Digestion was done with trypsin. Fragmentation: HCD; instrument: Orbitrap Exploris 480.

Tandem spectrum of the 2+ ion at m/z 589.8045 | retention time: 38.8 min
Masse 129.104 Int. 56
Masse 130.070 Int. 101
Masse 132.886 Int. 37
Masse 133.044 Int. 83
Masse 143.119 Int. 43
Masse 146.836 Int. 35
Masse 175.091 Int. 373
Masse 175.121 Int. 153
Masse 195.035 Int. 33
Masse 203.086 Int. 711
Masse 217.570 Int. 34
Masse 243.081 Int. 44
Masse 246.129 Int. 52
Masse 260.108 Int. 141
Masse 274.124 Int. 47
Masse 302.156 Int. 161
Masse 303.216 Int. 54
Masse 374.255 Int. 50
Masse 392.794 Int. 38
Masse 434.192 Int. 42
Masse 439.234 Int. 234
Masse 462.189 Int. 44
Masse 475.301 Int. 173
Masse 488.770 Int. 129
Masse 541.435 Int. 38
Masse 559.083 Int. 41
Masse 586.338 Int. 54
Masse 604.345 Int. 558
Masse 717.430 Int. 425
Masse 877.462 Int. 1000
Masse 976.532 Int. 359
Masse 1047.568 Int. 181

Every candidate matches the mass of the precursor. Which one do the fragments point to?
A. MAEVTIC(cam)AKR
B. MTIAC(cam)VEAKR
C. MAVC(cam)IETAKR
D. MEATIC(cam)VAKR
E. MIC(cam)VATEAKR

C fits best.

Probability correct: 0.99
Labelled peaks:
133.044: C(cam) immonium
175.091: a2
175.121: y1
203.086: b2
246.129: int C(cam)I-28
260.108: int VC(cam)
274.124: int C(cam)I
302.156: b3
303.216: y2
374.255: y3
434.192: a4
439.234: y7^2
462.189: b4
475.301: y4
488.770: y8^2
586.338: y5-18
604.345: y5
717.430: y6
877.462: y7
976.532: y8
1047.568: y9